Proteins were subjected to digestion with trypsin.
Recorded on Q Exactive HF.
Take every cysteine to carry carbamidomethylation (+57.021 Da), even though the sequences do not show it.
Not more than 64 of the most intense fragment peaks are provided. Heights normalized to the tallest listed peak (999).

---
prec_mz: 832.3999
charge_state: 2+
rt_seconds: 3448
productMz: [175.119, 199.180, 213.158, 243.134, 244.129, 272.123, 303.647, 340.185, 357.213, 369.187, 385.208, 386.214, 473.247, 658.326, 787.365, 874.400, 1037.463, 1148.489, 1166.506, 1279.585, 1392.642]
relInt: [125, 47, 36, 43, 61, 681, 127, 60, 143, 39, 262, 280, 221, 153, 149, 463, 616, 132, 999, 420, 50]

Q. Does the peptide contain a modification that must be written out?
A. None to report.

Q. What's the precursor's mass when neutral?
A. 1662.785 Da [(m/z − 1.00728) × 2].

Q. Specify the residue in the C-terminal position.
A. R (arginine).

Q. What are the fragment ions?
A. 175.119 is y1 +R; 386.214 is y3 +PN; 473.247 is y4 +S; 658.326 is y6 +NA; 787.365 is y7 +E; 874.400 is y8 +S; 1037.463 is y9 +Y; 1166.506 is y10 +E; 1279.585 is y11 +I; 272.123 is b3 +GDV; 385.208 is b4 +L; 369.187 is y3-NH3; 1148.489 is y10-H2O; 244.129 is a3; 357.213 is a4; 213.158 is internal-VL; 243.134 is internal-IE

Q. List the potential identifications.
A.
1) GDVLIEYSENASPNR, very strong